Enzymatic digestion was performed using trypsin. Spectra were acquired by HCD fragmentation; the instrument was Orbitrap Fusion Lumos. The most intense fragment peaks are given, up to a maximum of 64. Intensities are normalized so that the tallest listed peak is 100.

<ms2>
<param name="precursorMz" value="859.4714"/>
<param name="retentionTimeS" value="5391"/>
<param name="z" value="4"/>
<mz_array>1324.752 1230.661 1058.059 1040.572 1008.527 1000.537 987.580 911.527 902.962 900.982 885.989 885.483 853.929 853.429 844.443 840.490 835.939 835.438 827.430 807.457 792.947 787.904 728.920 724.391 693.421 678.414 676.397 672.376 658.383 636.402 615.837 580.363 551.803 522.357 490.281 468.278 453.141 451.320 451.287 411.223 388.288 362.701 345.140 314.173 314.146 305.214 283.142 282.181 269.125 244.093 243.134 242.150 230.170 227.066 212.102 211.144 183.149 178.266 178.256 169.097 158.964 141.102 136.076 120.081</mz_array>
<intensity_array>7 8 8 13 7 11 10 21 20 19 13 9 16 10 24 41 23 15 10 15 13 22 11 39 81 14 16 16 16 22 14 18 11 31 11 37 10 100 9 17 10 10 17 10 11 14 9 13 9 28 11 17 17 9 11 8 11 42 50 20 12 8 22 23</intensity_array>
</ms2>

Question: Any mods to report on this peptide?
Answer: Yes, record a TMTpro tag on K6 and a TMTpro tag on K27.

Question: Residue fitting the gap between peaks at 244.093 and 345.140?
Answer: For a gap of 101.047, the match is threonine (T), with residue mass 101.048.

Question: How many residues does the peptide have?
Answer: The peptide has 27 residues.

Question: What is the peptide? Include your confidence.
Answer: DQTPGK[+304.2071]GTLEDQIIQANPALEAFGNAK[+304.2071] (99%)

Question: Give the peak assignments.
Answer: 120.081 (F immonium) | 141.102 (internal-PA-CO) | 169.097 (internal-PA) | 212.102 (internal-NP) | 227.066 (b2-NH3) | 242.150 (internal-QI) | 243.134 (internal-LE) | 244.093 (b2) | 282.181 (internal-PAL) | 283.142 (internal-ANP) | 305.214 (intact tag) | 314.146 (internal-QAN) | 314.173 (internal-ALE) | 345.140 (b3) | 411.223 (internal-PALE) | 451.320 (y1) | 522.357 (y2) | 636.402 (y3) | 676.397 (y4-NH3) | 693.421 (y4) | 787.904 (b12++) | 835.438 (b13-H2O++) | 835.939 (b13-NH3++) | 840.490 (y5) | 844.443 (b13++) | 900.982 (b14++) | 911.527 (y6) | 1000.537 (b16++) | 1040.572 (y7)

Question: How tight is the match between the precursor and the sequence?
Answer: The calculated m/z is 859.4657, so the error is +6.6 ppm.

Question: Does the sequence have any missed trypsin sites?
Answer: 1, after K6.

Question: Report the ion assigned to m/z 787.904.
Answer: m/z 787.904, ion b12++, the first 12 residues (DQTPGKGTLEDQ), charge 2+.